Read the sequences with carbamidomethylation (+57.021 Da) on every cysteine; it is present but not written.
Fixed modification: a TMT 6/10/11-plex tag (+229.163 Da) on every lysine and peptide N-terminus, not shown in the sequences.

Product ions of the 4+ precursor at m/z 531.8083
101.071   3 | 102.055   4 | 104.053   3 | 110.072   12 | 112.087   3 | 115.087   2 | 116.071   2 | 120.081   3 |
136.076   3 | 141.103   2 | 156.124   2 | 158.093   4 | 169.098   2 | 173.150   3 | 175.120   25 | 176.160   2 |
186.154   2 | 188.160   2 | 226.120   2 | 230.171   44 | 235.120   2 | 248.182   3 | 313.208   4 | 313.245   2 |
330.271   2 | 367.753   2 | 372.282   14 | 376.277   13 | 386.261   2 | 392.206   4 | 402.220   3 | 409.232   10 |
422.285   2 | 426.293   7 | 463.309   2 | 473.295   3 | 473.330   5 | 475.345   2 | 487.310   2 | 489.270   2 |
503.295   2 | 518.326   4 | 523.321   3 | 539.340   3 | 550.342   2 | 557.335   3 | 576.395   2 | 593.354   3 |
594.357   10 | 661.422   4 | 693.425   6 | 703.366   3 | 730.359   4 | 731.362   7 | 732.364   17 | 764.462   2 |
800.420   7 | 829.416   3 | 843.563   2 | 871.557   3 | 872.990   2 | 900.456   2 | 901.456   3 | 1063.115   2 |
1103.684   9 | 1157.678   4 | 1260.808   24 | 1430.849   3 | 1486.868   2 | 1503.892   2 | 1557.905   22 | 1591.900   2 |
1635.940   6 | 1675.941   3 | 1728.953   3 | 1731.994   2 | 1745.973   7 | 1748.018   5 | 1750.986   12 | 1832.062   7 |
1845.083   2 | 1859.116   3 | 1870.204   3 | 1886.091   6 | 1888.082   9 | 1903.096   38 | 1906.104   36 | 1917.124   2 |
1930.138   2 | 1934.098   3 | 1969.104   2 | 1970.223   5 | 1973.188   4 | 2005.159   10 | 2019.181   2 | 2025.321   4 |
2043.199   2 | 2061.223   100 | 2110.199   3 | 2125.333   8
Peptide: M[+15.9949]IMQDKLEKER, 0.80; MIM[+15.9949]QDKLEKER, 0.10
Measured neutral mass: 2123.204 Da
Interpreted peaks, taking the likeliest candidate:
230.171 → cleaved tag
175.120 → y(1)
1260.808 → y(6)
732.364 → b(4)-NH3
800.420 → b(5)-CH4SO
426.293 → b(2)-CH4SO
1748.018 → y(10)
661.422 → y(3)
1157.678 → b(6)-CH4SO
102.055 → imm. E
158.093 → y(1)-NH3
557.335 → b(3)-CH4SO
104.053 → imm. M
112.087 → imm. R-NH3
101.071 → imm. Q
1486.868 → y(8)-NH3
1503.892 → y(8)

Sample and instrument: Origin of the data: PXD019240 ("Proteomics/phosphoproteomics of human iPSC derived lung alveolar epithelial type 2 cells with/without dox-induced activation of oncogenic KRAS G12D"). Sample origin: Homo sapiens. Digestion enzyme: trypsin. Run on Q Exactive HF-X. Fragment m/z values are singly charged equivalents where a charge could be assigned, and as recorded otherwise.